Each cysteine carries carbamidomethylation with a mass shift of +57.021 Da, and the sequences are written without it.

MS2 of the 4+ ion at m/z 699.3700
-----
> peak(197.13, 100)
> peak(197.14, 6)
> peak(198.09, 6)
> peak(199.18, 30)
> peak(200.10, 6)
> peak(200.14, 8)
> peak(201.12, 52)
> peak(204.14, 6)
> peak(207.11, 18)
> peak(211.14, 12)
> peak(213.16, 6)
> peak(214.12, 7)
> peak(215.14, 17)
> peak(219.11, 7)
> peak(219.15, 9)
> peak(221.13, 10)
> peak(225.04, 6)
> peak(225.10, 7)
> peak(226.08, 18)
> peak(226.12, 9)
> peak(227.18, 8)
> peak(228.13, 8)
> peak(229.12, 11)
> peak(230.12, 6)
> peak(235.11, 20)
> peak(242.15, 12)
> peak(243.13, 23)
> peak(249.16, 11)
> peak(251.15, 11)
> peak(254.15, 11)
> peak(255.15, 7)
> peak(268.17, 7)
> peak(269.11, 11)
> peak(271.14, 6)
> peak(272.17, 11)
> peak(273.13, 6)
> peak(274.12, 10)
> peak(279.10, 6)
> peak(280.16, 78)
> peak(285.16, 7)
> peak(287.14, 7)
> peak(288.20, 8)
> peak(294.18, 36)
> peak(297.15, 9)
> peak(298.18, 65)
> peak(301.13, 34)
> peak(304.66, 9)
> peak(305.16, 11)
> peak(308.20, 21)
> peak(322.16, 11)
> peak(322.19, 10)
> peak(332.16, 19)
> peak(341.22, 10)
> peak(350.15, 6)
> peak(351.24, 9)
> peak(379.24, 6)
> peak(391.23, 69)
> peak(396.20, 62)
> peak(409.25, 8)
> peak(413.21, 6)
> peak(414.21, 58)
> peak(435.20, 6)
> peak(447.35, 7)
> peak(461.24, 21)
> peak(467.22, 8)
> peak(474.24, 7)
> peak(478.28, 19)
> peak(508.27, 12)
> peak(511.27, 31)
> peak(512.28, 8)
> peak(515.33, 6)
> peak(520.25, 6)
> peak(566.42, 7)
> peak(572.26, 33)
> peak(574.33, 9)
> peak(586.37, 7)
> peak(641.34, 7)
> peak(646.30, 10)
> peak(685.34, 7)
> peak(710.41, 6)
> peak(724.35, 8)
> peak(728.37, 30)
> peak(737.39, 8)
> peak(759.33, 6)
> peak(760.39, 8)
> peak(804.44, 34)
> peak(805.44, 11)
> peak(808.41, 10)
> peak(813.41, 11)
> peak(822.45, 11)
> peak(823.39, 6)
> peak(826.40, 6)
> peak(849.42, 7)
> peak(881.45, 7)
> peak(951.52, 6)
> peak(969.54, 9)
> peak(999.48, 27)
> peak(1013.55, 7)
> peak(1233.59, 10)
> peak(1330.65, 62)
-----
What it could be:
  HYIPPLTFVPVTVPAYWQIHMER [very high]
Elemental formula: C135H196N32O31S; Monoisotopic mass: 2793.4465 Da; Explained intensity: 41%; Bond coverage: 12 of 22; Protein match: Napsin-A (NAPSA, O96009); Taxon: Homo sapiens; Residues whose order the peaks leave open: H1-Y2, L6-T7, F8-V13, A15-Y16, M21-R23
Marked peaks: internal PVT-H2O 280.16; internal PVT 298.18; y10 1330.65; b3-H2O 396.20; b3 414.21; b2 301.13; b7-H2O 804.44; y4 572.26; b4 511.27; y7 999.48; internal IPP 308.20; internal PAY 332.16; b7 822.45; y6 813.41; y5³⁺ 229.12; internal PAYWQ 646.30; y9 1233.59; b5²⁺ 304.66; b10-H2O²⁺ 574.33; internal PPLT 409.25; y5 685.34; y2-NH3 287.14; internal VPA 268.17; a2 273.13; b8-H2O 951.52; y3 435.20

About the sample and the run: Source organism: Homo sapiens. Fragmented using HCD.